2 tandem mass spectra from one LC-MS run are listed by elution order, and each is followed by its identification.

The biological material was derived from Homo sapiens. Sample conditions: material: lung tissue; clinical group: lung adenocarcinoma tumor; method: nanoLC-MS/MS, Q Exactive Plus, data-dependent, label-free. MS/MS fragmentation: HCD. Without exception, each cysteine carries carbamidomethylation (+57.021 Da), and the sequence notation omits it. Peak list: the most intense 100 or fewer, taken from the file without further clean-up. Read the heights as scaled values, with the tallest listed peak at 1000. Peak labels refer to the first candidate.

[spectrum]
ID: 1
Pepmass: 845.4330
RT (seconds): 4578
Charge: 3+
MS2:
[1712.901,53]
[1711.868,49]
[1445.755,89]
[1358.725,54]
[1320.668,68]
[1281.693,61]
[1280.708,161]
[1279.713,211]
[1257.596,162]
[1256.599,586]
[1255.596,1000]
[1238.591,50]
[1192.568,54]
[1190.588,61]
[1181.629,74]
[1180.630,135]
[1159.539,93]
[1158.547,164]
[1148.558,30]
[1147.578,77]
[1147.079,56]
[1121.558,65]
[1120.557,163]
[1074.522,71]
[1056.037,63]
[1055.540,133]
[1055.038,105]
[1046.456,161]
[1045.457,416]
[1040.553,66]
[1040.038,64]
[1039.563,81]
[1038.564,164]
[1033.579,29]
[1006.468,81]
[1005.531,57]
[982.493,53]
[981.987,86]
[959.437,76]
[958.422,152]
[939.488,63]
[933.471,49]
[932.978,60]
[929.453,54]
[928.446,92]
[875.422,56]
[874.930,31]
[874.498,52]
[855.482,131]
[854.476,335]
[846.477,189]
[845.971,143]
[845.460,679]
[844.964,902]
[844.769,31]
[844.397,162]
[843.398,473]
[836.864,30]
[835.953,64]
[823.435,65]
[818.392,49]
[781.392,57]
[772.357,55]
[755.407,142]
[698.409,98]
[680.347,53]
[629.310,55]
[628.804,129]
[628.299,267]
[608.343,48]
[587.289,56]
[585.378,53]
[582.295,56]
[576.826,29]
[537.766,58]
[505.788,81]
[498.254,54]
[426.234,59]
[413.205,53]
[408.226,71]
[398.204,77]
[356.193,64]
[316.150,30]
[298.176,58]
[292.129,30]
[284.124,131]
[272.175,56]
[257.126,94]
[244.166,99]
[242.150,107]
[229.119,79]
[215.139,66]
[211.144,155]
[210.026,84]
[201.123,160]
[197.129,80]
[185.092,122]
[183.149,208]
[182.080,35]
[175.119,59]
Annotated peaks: [(1255.596, "y10+"), (1256.599, "y10+ iso1"), (843.398, "y6+"), (1045.457, "y8+"), (628.299, "y10++"), (1279.713, "b13+"), (183.149, "internal-PI-CO"), (1158.547, "y9+"), (1257.596, "y10+ iso2"), (844.397, "y6+ iso1"), (1280.708, "b13+ iso1"), (1046.456, "y8+ iso1"), (201.123, "internal-LS"), (211.144, "internal-PI"), (958.422, "y7+"), (1180.630, "b12+"), (1055.540, "y18++ iso1"), (628.804, "y10++ iso1"), (185.092, "internal-PS"), (242.150, "b3+"), (1055.038, "y18++"), (197.129, "internal-VP"), (1147.578, "y20++ iso1"), (398.204, "internal-PGDK"), (1181.629, "b12+ iso1"), (408.226, "b5-H2O+"), (823.435, "b9+"), (1056.037, "y18++ iso2"), (426.234, "b5+"), (298.176, "internal-PLS"), (1147.079, "y20++"), (629.310, "y10++ iso2"), (1358.725, "b14-H2O+"), (680.347, "y5+"), (413.205, "y6-H2O++"), (1238.591, "y10-NH3+"), (1711.868, "y14+"), (608.343, "internal-PGDKPI"), (182.080, "y1+"), (316.150, "internal-LSN(deam)"), (292.129, "y2-H2O+"), (1033.579, "b11+")]
Peptide call: LGAPSPGDKPIFVPLSN(deam)YRDVQY
Probability: 99%
Modifications: deamidation on N17
Source protein: Napsin-A (NAPSA, O96009)

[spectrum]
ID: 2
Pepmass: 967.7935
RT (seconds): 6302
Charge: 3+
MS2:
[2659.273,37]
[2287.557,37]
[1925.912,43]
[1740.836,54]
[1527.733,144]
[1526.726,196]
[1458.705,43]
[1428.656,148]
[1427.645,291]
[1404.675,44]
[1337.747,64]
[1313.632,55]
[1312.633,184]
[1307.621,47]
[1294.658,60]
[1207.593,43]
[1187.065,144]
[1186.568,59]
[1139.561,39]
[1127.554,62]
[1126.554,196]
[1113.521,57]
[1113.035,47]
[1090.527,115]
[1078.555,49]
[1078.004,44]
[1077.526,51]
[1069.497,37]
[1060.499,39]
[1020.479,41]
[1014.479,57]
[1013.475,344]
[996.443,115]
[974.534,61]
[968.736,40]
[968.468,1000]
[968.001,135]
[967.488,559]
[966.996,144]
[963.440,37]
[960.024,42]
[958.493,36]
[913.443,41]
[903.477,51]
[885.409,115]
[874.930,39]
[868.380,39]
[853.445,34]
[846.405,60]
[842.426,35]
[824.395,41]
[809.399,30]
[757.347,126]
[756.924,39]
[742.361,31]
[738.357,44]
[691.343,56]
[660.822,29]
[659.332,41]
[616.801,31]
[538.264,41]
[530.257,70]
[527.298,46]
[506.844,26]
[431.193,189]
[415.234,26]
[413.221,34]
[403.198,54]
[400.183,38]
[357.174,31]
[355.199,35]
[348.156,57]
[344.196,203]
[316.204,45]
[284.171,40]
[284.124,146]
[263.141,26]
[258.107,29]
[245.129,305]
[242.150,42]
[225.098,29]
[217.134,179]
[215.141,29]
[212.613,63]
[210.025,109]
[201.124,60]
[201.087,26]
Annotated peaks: [(1013.475, "y9+"), (245.129, "internal-PF"), (1427.645, "y12+"), (344.196, "internal-PFV"), (1126.554, "y10+"), (1526.726, "y13+"), (431.193, "b4+"), (1312.633, "y11+"), (217.134, "internal-PF-CO"), (1428.656, "y12+ iso1"), (284.124, "b3+"), (1527.733, "y13+ iso1"), (1187.065, "y21++ iso1"), (757.347, "y7+"), (1090.527, "b10+"), (885.409, "y8+"), (996.443, "y9-NH3+"), (530.257, "b5+"), (1127.554, "y10+ iso1"), (1186.568, "y21++"), (1014.479, "y9+ iso1"), (348.156, "internal-FAE"), (691.343, "internal-PFVFAE"), (1313.632, "y11+ iso1"), (403.198, "a4+"), (1740.836, "y15+"), (1077.526, "y19++"), (1113.035, "y20++"), (527.298, "y5+"), (1925.912, "y17+"), (242.150, "internal-IQ"), (659.332, "b6-H2O+"), (284.171, "y2+"), (868.380, "y8-NH3+"), (400.183, "internal-VNAD"), (963.440, "y17++"), (201.087, "internal-AE"), (415.234, "internal-APFV")]
Peptide call: DAPFVFAEVNADVVDWIQQDDGSVHK
Probability: 99%
Modifications: none
Source protein: Protein-glutamine gamma-glutamyltransferase 2 (TGM2, P21980)